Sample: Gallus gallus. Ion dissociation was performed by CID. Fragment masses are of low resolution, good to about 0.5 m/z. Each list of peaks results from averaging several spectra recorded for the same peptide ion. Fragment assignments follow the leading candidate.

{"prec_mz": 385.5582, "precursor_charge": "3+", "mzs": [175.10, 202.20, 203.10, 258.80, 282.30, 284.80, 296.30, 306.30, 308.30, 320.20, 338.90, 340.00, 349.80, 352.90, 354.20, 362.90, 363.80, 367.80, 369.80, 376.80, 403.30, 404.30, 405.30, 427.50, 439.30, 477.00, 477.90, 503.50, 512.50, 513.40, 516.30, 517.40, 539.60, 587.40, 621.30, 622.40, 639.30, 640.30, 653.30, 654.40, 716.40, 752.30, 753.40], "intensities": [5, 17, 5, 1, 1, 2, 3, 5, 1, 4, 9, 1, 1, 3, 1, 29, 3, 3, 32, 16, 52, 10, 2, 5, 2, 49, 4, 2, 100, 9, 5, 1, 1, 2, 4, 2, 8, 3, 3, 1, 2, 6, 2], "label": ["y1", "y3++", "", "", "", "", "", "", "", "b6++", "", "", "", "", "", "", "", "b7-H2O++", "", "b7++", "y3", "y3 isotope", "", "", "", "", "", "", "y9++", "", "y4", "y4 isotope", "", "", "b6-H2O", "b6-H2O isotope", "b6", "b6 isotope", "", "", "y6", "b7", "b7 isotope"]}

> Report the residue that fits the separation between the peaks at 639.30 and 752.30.
The two peaks differ by 113.00; this matches leucine or isoleucine (L/I), residue mass 113.08.

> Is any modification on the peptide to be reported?
No.

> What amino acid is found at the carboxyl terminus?
Arginine, i.e. R.

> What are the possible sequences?
MPLPTVLLDR
Probability correct: 99%

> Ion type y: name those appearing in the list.
y1, y3, y4, y6 and y9.

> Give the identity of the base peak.
You are looking at y9++ at m/z 512.50, which corresponds to the last 9 residues (PLPTVLLDR), charge 2+.